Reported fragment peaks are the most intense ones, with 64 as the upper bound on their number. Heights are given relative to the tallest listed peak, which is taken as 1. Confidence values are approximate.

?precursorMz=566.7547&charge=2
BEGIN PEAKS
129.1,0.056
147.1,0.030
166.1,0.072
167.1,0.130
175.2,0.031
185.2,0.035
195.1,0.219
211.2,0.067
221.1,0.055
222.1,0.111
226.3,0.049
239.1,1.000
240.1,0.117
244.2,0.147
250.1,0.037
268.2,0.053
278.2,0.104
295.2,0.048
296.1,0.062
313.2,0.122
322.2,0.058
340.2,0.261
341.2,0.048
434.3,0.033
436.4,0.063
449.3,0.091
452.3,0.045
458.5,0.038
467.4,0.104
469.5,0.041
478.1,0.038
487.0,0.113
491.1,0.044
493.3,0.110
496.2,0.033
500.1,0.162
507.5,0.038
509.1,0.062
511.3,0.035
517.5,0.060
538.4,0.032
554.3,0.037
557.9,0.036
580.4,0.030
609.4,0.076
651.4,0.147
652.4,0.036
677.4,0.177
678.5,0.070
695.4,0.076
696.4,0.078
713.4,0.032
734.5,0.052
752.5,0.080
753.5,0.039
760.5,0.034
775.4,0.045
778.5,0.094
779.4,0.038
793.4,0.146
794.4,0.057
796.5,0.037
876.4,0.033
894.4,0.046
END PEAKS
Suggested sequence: THTPSPTS[Phospho]PK
How sure: 85%
Alternative assignments: THTPSPT[Phospho]SPK 10%
PTMs: phosphorylation on S8
Molecular formula: C45H74N13O19P
Calculated mass: 1131.4962 Da
Cleavages seen: 6 of 9
Taxon: Mus musculus
Order taken from the database: T1-H2, P6-S8
Peak labels (first sequence):
129.1  y1-H2O
147.1  y1
211.2  a2
221.1  b2-H2O
222.1  b2-NH3
226.3  y2-H2O
239.1  b2
244.2  y2
313.2  y3-H3PO4
322.2  b3-H2O
340.2  b3
467.4  y9-H3PO4++
511.3  y5-H3PO4
609.4  y5
695.4  y7-H3PO4
696.4  y6
775.4  y7-H2O
793.4  y7
794.4  y7 isotope
796.5  y8-H3PO4
876.4  y8-H2O
894.4  y8

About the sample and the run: Organism of origin: Mus musculus. Spectra from Orbitrap Fusion Lumos. Fragment m/z values are accurate only to about 0.5.